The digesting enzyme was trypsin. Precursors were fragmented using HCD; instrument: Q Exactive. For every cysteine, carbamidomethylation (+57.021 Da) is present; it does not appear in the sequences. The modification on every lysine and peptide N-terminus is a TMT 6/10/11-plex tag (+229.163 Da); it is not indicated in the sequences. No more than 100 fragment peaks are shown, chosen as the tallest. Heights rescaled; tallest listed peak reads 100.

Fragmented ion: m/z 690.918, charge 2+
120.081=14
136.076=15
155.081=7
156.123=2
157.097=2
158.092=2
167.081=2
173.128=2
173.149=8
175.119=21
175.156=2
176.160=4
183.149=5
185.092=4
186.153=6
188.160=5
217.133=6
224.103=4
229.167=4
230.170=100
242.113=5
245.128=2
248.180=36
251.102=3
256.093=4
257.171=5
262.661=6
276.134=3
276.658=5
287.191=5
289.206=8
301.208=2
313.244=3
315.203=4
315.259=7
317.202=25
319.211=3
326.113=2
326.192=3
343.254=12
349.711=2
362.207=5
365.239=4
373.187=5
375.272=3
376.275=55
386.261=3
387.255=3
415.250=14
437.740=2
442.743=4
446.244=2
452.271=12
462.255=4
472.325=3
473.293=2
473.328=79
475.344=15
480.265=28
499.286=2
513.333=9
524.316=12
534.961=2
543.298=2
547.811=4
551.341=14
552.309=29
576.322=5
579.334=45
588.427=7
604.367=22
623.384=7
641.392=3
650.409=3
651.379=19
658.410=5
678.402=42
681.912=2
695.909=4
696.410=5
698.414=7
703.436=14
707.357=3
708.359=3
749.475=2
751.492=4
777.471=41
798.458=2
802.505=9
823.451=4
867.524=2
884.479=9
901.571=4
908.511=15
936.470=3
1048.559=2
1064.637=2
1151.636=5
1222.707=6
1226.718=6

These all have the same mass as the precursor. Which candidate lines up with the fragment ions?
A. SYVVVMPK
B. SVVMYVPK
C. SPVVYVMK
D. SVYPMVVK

(A)
b and y ion matches: 13 for A, 5 for B, 4 for C and 6 for D.

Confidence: 99%
Matched peaks:
136.076 → imm. Y
230.170 → tag ion
289.206 → a1
317.202 → b1
362.207 → internal-YVV
376.275 → y1
452.271 → a2
462.255 → b2-H2O
473.328 → y2
480.265 → b2
551.341 → a3
579.334 → b3
604.367 → y3
650.409 → a4
678.402 → b4
681.912 → parent-H2O++
703.436 → y4
749.475 → a5
777.471 → b5
802.505 → y5
901.571 → y6
908.511 → b6
1064.637 → y7